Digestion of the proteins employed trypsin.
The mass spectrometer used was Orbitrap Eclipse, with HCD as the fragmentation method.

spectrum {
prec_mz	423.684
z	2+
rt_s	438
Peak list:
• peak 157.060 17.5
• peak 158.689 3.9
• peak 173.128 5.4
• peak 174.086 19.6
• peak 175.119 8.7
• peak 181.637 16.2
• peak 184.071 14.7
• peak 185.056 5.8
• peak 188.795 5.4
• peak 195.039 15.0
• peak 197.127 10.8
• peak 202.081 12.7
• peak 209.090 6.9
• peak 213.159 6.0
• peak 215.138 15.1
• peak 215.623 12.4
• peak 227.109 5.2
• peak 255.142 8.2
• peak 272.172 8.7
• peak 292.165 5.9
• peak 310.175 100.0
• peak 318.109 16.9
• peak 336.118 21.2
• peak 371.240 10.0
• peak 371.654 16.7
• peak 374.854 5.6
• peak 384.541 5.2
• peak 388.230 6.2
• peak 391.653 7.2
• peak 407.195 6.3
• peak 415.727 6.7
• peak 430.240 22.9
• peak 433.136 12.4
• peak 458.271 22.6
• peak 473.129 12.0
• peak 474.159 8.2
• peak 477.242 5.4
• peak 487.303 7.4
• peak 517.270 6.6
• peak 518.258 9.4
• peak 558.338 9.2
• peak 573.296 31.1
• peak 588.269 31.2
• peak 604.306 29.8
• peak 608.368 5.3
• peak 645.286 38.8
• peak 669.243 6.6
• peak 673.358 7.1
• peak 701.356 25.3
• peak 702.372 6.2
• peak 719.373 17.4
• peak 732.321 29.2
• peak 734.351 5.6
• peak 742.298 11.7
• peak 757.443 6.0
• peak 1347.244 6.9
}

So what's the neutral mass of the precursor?
The calculation (m/z − 1.00728) × 2 returns 845.353 Da.

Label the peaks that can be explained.
y(2) +YK = 310.175 | y(4) +YD = 588.269 | y(5) +G = 645.286 | y(6) +S = 732.321 | b(2) +NS = 202.081 | y(2)-18 = 292.165 | y(3)-18 = 407.195 | b(2)-18 = 184.071 | b(2)-17 = 185.056 | a(2) = 174.086 | int(GYD) = 336.118

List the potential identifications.
NSGYDYK
Estimated confidence: fairly confident, 95%

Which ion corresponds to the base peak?
The peak at m/z 310.175 is assigned to y(2), which represents the last 2 residues (YK), charge 1+.

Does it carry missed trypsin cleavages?
No, none.

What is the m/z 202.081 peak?
Identity of m/z 202.081: b(2) - the first 2 residues (NS), charge 1+.